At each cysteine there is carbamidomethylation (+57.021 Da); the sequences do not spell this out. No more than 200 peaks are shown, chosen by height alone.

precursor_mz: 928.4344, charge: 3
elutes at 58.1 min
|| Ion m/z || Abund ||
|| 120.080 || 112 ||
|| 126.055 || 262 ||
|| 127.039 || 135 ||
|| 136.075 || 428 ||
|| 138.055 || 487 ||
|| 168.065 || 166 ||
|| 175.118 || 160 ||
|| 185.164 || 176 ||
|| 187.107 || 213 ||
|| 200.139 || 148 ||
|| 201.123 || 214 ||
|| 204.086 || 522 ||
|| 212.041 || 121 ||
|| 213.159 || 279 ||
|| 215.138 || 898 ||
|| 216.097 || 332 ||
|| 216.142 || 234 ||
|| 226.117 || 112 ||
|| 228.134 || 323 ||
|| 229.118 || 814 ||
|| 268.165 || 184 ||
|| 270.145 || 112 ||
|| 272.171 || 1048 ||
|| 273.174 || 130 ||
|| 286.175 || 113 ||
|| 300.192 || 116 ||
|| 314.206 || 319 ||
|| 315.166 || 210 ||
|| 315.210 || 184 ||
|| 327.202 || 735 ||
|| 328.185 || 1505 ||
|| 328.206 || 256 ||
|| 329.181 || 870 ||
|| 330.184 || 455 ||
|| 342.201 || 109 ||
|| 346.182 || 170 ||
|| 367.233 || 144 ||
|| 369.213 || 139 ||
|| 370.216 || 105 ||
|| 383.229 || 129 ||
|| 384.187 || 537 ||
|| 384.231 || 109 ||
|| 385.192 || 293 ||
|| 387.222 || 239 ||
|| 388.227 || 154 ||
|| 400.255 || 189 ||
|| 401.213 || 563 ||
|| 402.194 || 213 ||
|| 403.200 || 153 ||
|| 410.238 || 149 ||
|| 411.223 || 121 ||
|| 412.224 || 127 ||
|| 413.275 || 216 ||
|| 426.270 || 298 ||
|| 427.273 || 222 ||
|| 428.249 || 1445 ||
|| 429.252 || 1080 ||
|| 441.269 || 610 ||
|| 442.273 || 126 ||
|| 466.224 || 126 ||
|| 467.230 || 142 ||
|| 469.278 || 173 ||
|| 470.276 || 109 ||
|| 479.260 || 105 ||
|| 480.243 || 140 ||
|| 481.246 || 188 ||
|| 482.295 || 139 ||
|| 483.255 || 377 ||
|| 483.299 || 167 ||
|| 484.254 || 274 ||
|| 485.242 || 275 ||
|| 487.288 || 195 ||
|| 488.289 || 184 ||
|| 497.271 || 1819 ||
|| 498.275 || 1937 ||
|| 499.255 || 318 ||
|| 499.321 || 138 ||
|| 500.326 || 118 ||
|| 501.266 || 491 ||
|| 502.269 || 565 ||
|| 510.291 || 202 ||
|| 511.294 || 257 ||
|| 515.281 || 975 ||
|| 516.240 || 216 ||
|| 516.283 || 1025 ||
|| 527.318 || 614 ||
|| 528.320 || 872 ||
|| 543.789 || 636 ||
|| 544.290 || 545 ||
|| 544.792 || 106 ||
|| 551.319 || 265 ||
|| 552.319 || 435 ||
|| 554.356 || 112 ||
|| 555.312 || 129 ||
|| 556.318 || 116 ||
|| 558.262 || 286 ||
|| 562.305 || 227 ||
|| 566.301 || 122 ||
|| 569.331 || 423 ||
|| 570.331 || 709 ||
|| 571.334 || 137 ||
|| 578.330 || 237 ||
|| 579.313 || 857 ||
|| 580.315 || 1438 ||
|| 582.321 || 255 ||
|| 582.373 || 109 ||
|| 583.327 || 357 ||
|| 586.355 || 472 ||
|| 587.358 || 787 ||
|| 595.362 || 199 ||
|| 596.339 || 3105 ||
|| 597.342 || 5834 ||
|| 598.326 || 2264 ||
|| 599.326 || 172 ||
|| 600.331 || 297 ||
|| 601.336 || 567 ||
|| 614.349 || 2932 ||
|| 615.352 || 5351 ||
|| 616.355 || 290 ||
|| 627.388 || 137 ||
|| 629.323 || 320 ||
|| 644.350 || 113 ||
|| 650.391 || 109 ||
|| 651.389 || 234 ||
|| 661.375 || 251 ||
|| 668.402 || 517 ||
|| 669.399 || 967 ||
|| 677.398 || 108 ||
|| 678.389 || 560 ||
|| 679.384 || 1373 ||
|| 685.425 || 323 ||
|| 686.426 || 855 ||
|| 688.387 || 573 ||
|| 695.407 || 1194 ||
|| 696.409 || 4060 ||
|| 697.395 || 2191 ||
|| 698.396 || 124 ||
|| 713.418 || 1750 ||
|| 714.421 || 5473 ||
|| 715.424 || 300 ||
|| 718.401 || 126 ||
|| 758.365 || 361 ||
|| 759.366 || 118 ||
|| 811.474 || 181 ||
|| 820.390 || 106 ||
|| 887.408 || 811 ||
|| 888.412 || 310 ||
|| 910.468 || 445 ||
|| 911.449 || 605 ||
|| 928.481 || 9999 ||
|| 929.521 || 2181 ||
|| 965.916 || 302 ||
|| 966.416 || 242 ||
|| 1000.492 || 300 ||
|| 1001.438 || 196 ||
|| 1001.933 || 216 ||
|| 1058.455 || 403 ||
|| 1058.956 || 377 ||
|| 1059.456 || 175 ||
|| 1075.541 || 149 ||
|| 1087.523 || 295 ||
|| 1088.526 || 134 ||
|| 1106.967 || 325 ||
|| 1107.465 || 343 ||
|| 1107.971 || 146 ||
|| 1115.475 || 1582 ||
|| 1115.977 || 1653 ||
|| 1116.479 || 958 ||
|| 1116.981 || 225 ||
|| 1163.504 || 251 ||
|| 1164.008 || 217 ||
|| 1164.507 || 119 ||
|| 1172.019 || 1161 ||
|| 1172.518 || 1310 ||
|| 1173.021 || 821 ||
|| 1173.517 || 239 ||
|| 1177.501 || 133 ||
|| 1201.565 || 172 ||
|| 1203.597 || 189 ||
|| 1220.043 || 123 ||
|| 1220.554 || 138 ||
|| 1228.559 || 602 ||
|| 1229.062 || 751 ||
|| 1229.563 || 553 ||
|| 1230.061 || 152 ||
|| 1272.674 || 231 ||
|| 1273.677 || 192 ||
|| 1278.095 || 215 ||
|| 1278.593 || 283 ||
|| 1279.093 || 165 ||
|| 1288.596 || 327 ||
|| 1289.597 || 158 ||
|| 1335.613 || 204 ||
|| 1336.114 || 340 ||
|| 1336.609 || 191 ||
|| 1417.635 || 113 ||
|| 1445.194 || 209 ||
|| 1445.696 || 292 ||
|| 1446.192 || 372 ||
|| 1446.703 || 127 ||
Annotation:
| m/z | ion |
|---|---|
| 175.118 | y1 |
| 272.171 | y2 |
| 401.213 | y3 |
| 516.240 | y4 |
| 629.323 | y5 |
| 315.166 | y5++ |
| 758.365 | y6 |
| 887.408 | y7 |
| 1000.492 | y8 |
| 1087.523 | y9 |
| 1201.565 | y10 |
| 1288.596 | y11 |
| 1417.635 | y12 |
| 965.916 | y16++ |
| 1001.438 | y17++ |
| 1058.455 | y18++ |
| 1115.475 | y19++ |
| 1172.019 | y20++ |
| 1228.559 | y21++ |
| 1278.095 | y22++ |
| 1335.613 | y23++ |
| 229.118 | b2 |
| 328.185 | b3 |
| 441.269 | b4 |
| 554.356 | b5 |
| 668.402 | b6 |
| 1075.541 | b10 |
| 1203.597 | b11 |
| 384.187 | y3-NH3 |
| 1106.967 | y19-NH3++ |
| 1163.504 | y20-NH3++ |
| 1220.043 | y21-NH3++ |
| 650.391 | b6-H2O |
| 201.123 | a2 |
| 300.192 | a3 |
| 413.275 | a4 |
| 136.075 | Y immonium |
| 273.174 | y2 iso1 |
| 385.192 | y3-NH3 iso1 |
| 442.273 | b4 iso1 |
| 759.366 | y6 iso1 |
| 888.412 | y7 iso1 |
| 966.416 | y16++ iso1 |
| 1001.933 | y17++ iso1 |
| 1058.956 | y18++ iso1 |
| 1059.456 | y18++ iso2 |
| 1088.526 | y9 iso1 |
| 1107.465 | y19-NH3++ iso1 |
| 1107.971 | y19-NH3++ iso2 |
| 1115.977 | y19++ iso1 |
| 1116.479 | y19++ iso2 |
| 1116.981 | y19++ iso3 |
| 1164.008 | y20-NH3++ iso1 |
| 1164.507 | y20-NH3++ iso2 |
| 1172.518 | y20++ iso1 |
| 1173.021 | y20++ iso2 |
| 1173.517 | y20++ iso3 |
| 1220.554 | y21-NH3++ iso1 |
| 1229.062 | y21++ iso1 |
| 1229.563 | y21++ iso2 |
| 1230.061 | y21++ iso3 |
| 1278.593 | y22++ iso1 |
| 1279.093 | y22++ iso2 |
| 1289.597 | y11 iso1 |
| 1336.114 | y23++ iso1 |
| 1336.609 | y23++ iso2 |
Top hit: IDVLINNAAEQYESNSIEEIDEPR plus a sodium ion in place of a proton (+21.982 Da), site not determined 0.90
Measured neutral mass: 2782.281 Da

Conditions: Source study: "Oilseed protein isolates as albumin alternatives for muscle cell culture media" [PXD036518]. Sample details: organism: Brassica napus; material: rapeseed protein isolate; extract: alkaline extraction, acid precipitation, soluble at pH 7.2, ultrafiltration 3 kDa. Protein cleavage by trypsin. Which instrument and fragmentation? Orbitrap Exploris 480 and HCD.